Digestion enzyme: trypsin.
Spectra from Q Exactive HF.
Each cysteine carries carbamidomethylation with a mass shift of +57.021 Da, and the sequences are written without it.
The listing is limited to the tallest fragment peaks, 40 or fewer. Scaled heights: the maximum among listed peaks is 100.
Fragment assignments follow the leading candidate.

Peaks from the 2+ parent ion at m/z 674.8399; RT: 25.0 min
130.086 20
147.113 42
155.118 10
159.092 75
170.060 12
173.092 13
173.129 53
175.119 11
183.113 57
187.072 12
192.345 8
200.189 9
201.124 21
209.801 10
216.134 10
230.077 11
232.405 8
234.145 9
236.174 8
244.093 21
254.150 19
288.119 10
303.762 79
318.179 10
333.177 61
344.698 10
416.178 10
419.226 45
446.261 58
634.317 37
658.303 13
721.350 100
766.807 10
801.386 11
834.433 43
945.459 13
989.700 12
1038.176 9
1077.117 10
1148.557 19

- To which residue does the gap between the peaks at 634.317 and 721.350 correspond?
  The gap amounts to 87.033; the matching residue is serine (S) at residue mass 87.032.

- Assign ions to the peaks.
  721.35 is y7; 183.11 is b2-H2O; 173.13 is a2; 419.23 is y4; 834.43 is y8; 147.11 is y1; 634.32 is y6; 244.09 is int DQ; 201.12 is b2; 130.09 is y1-NH3; 254.15 is b3-H2O; 1148.56 is y11; 173.09 is int TA; 945.46 is y9-NH3; 187.07 is int AD; 318.18 is y3; 416.18 is int TADQ; 288.12 is int TAD

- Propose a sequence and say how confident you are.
  VTADQISSQTGNK (0.99)